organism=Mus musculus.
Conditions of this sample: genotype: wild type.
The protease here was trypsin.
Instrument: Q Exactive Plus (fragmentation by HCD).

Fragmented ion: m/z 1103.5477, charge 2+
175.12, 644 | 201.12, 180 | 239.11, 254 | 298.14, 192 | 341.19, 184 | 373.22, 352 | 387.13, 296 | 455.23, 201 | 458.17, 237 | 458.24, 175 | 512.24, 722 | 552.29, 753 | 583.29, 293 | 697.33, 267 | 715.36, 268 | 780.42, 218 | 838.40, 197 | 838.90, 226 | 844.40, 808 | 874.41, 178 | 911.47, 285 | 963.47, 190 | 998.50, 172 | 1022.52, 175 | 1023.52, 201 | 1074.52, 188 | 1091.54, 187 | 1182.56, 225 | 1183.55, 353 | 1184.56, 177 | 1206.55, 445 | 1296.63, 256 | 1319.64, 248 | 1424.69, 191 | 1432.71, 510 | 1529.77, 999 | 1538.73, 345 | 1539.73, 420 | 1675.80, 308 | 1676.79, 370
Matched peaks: 341.19 = y2 +H[Carbamidomethyl]K; 455.23 = y3 +N; 552.29 = y4 +P; 715.36 = y5 +Y; 963.47 = y7 +TF; 1091.54 = y8 +Q; 1206.55 = y9 +D; 1319.64 = y10 +I; 1432.71 = y11 +L; 1529.77 = y12 +P; 1074.52 = y8-NH3; 512.24 = b5-H2O
Best hit: LGTEEFPLIDQTFYPNH[Carbamidomethyl]K (prob. 0.75) or something unlisted (prob. 0.25)